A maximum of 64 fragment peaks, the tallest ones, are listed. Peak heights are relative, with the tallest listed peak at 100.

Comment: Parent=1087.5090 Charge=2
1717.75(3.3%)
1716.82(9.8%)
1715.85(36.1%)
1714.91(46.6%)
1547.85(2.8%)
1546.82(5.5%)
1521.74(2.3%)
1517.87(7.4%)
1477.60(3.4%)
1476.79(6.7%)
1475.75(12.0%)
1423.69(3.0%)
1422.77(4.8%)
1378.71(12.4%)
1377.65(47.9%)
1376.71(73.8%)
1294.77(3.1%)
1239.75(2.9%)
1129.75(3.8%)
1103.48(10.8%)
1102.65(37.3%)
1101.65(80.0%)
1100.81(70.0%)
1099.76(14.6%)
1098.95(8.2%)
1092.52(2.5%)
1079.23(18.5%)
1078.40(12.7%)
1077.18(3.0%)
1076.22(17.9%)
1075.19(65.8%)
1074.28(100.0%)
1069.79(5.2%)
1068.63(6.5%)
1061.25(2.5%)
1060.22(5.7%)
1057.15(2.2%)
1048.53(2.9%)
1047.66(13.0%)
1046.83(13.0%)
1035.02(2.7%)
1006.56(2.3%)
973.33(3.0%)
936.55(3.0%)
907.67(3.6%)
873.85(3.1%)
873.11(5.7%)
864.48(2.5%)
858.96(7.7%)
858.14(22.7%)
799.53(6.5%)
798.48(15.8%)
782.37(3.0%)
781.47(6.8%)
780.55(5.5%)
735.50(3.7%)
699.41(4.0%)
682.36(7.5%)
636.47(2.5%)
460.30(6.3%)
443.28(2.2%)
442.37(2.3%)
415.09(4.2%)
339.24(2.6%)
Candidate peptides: {"QTMVPAAVPDASAAEVC[+57.0215]EEAK": "very high, 99%"}
PTMs: carbamidomethylation on C17 | Calculated mass: 2173.0031 Da | Share of listed intensity explained: 39% | Cleavages seen: 11 of 20 | Protein: Biotin carboxyl carrier protein of acetyl-CoA carboxylase (accB, A0AAC9QW04) | Position in protein: 49-69 | Protein's organism: Eubacterium limosum | Measured neutral mass: 2173.003 Da
Explained peaks: 636.47 [y_5]; 735.50 [y_6]; 864.48 [y_7]; 1006.56 [y_9]; 1376.71 [y_13]; 1475.75 [y_14]; 1546.82 [y_15]; 1714.91 [y_17]; 858.14 [y_17++]; 907.67 [y_18++]; 973.33 [y_19++]; 460.30 [b_4]; 699.41 [b_7]; 798.48 [b_8]; 1239.75 [b_13]; 442.37 [b_4-H2O]; 682.36 [b_7-NH3]; 780.55 [b_8-H2O]; 781.47 [b_8-NH3]; 1422.77 [b_15-NH3]; 1521.74 [b_16-NH3]; 1078.40 [parent-H2O++]; 782.37 [b_8-NH3 iso1]; 799.53 [b_8 iso1]; 1377.65 [y_13 iso1]; 1423.69 [b_15-NH3 iso1]; 1476.79 [y_14 iso1]; 1547.85 [y_15 iso1]; 1715.85 [y_17 iso1]

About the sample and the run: In terms of species, the sample is from Eubacterium limosum. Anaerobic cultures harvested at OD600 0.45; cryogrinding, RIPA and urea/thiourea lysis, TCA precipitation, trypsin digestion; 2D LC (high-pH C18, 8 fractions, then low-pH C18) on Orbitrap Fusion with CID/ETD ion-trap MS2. Sample conditions: strain: ATCC 8486; material: cells; medium: defined medium with 50 mM proline betaine; treatment: growth substrate proline betaine. For digestion, trypsin was used. The instrument in this experiment was Orbitrap Fusion. Low-resolution MS/MS; allow 0.5 m/z on fragment masses.